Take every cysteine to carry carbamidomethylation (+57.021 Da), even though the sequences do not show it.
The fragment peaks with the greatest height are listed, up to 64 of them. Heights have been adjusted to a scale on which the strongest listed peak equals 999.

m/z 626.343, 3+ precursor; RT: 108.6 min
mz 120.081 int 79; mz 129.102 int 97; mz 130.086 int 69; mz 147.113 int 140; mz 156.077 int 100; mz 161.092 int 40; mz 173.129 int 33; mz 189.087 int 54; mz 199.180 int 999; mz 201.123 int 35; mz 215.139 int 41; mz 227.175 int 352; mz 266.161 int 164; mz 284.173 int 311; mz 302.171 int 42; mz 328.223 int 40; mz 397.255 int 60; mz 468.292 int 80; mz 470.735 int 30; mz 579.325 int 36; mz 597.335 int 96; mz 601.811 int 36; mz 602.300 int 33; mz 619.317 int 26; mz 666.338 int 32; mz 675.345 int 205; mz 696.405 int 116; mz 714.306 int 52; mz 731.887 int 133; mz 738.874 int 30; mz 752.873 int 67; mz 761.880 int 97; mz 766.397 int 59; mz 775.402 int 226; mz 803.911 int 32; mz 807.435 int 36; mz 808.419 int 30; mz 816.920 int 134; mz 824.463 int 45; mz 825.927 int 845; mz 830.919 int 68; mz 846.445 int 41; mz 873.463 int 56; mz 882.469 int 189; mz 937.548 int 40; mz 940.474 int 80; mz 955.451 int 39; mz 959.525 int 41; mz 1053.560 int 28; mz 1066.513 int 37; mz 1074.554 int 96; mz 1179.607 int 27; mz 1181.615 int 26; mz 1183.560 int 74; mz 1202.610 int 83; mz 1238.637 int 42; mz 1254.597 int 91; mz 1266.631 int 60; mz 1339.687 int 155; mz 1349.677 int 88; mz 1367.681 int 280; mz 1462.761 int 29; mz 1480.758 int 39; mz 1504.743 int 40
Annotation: 147.11 is y1 +K | 284.17 is y2 +H | 397.26 is y3 +L | 468.29 is y4 +A | 597.34 is y5 +E | 696.41 is y6 +V | 824.46 is y7 +Q | 937.55 is y8 +L | 1074.55 is y9 +D(+21.98) | 1202.61 is y10 +Q | 601.81 is y10++ | 1349.68 is y11 +F | 675.35 is y11++ | 1462.76 is y12 +L | 731.89 is y12++ | 775.40 is y13++ +S | 825.93 is y14++ +T | 882.47 is y15++ +L | 227.18 is b2 +LL | 328.22 is b3 +T | 940.47 is b8 | 1053.56 is b9 +L | 1181.62 is b10 +Q | 1480.76 is b13 +VEA | 129.10 is y1-H2O | 130.09 is y1-NH3 | 266.16 is y2-H2O | 579.33 is y5-H2O | 807.44 is y7-NH3 | 666.34 is y11-H2O++ | 766.40 is y13-H2O++ | 816.92 is y14-H2O++ | 873.46 is y15-H2O++ | 199.18 is a2 | 161.09 is int TS-CO | 173.13 is int SL-CO | 189.09 is int TS | 201.12 is int SL | 215.14 is int LT | 302.17 is int LTS | 120.08 is immonium F
Peptide candidates:
1) LLTSLFQDLQVEALHK and a sodium ion in place of a proton (+21.982 Da), position not fixed by the fragments (0.90)
Neutral mass: 1876.007 Da

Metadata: enzyme=trypsin. Mass spectrometer Orbitrap Exploris 480, fragmentation HCD.